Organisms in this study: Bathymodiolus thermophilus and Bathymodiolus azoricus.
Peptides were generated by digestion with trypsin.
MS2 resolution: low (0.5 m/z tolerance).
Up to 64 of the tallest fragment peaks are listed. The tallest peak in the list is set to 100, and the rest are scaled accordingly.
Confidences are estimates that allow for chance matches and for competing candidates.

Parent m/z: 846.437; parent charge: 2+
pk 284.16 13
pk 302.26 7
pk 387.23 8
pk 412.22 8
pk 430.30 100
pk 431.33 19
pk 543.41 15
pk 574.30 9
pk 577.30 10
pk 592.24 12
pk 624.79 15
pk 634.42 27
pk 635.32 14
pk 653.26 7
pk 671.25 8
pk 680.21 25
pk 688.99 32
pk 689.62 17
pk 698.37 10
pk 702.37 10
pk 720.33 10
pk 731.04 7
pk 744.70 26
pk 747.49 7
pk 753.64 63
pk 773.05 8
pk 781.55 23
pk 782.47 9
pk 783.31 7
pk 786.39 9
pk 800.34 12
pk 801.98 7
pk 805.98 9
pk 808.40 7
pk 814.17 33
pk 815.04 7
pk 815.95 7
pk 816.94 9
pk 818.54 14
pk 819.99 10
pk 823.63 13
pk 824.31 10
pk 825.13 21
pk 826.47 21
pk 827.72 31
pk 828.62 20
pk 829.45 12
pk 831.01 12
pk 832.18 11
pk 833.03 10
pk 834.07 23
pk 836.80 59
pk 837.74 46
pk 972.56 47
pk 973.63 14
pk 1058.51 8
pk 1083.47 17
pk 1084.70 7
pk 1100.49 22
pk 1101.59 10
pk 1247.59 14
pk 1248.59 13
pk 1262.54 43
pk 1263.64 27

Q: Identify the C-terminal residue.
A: K, that is, lysine.

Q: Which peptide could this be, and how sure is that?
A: SVEEFQKPLGFPGEK
Confidence: almost certain, 99%

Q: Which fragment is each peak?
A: 430.30 [y4], 577.30 [y5], 634.42 [y6], 747.49 [y7], 972.56 [y9], 1100.49 [y10], 1247.59 [y11], 688.99 [y12^2+], 753.64 [y13^2+], 592.24 [b5], 720.33 [b6], 1058.51 [b9], 1262.54 [b11], 412.22 [y4-18], 826.47 [y8-18], 1083.47 [y10-17], 574.30 [b5-18], 702.37 [b6-18], 431.33 [y4 M+1], 635.32 [y6 M+1], 973.63 [y9 M+1], 1101.59 [y10 M+1], 1248.59 [y11 M+1], 1263.64 [b11 M+1]

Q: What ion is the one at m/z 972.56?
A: Identity of m/z 972.56: y9 - the last 9 residues (KPLGFPGEK), charge 1+.